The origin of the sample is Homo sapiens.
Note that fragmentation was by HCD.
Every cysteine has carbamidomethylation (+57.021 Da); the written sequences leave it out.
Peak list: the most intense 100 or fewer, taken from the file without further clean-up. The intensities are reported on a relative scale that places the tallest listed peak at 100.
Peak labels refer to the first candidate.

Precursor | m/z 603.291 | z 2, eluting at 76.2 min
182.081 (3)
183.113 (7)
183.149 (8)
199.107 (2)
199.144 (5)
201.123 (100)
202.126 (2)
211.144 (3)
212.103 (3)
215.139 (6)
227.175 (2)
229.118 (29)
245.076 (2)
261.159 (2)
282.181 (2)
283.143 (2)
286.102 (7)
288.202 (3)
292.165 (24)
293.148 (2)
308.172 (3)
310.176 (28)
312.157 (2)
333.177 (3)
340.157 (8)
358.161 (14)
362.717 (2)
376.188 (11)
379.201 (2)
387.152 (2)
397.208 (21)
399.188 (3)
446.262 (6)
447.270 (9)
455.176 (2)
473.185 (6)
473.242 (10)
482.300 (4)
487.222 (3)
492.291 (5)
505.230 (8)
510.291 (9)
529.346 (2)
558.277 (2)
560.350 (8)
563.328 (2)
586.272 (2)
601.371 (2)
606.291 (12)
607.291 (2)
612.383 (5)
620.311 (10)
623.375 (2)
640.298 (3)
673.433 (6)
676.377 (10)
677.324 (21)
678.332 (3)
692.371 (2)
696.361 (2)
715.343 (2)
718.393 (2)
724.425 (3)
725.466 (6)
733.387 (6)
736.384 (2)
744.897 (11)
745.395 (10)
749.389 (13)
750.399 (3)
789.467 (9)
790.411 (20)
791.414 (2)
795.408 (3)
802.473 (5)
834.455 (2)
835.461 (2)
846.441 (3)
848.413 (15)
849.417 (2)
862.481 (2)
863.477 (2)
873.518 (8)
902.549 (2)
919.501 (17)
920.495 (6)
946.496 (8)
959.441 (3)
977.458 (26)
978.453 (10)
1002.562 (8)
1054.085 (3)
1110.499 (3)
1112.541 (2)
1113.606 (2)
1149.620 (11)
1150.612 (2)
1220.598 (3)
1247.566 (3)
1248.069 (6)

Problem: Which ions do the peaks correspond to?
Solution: 182.08: y1; 310.18: y2; 473.24: y3; 620.31: y4; 733.39: y5; 848.41: y6; 977.46: y7; 229.12: b2; 358.16: b3; 473.19: b4; 586.27: b5; 292.17: y2-H2O; 293.15: y2-NH3; 959.44: y7-H2O; 340.16: b3-H2O; 455.18: b4-H2O; 201.12: a2; 558.28: a5; 376.19: internal DLF; 505.23: internal EDLF; 202.13: a2 iso1; 849.42: y6 iso1; 978.45: y7 iso1

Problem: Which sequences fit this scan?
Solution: DLEDLFYKY (high, 99%)

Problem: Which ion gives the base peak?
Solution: The ion observed at m/z 201.123 is a2. It represents the first 2 residues (DL), charge 1+, minus CO.

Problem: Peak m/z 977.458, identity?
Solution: The signal at m/z 977.458 is annotated y7: the last 7 residues (EDLFYKY), charge 1+.

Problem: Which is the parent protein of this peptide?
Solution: Serine/arginine-rich splicing factor 9 (SRSF9, Q13242), residues 29 to 37.